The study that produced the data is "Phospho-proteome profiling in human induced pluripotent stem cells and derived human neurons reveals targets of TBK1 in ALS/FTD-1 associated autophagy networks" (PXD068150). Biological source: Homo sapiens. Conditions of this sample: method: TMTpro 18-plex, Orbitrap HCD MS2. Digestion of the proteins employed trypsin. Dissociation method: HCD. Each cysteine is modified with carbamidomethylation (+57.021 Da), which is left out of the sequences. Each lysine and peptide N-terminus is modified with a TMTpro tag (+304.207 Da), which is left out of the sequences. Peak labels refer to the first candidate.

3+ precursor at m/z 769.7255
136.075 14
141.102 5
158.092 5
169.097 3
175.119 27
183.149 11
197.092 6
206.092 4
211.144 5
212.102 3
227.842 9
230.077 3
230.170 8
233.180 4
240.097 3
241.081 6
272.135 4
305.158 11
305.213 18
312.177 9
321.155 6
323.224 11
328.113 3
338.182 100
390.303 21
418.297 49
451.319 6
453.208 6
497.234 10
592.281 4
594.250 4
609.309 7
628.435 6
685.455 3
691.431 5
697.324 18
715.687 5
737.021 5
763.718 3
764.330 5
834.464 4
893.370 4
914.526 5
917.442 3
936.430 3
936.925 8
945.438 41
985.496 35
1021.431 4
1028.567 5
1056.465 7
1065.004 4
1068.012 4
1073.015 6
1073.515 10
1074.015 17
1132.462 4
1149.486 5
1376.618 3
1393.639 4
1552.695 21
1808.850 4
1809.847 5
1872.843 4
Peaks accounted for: {"175.119": "y1", "338.182": "y2", "453.208": "y3", "609.309": "y4", "305.158": "y4(2+)", "1393.639": "y11", "697.324": "y11(2+)", "945.438": "y16(2+)", "418.297": "b1", "628.435": "b3", "685.455": "b4", "914.526": "b6", "1028.567": "b7", "985.496": "b15(2+)", "158.092": "y1-NH3", "321.155": "y2-NH3", "592.281": "y4-NH3", "764.330": "y6-NH3", "893.370": "y7-NH3", "1021.431": "y8-NH3", "1149.486": "y9-NH3", "1376.618": "y11-NH3", "1872.843": "y16-NH3", "936.430": "y16-H2O(2+)", "936.925": "y16-NH3(2+)", "390.303": "a1", "763.718": "prec-H2O(3+)", "183.149": "PL-CO internal", "211.144": "PL internal", "230.077": "ND internal", "272.135": "DR internal", "497.234": "PLGND internal", "136.075": "imm(Y)", "305.213": "intact tag"}
Candidates, best first:
- IPLGNDNIQQEGDRDYR: very strong
Formula: C91[13C]7H156N28[15N]2O34 | Theoretical neutral mass: 2306.1576 Da | Error: -1.3 ppm | Intensity explained: 71% | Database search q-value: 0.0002 | From protein: SR-related and CTD-associated factor 8 (SCAF8, Q9UPN6) | Organism: Homo sapiens | Observed mass: 2306.155 Da | Residues the ladder does not order: P2-L3, N5-D6, I8-D13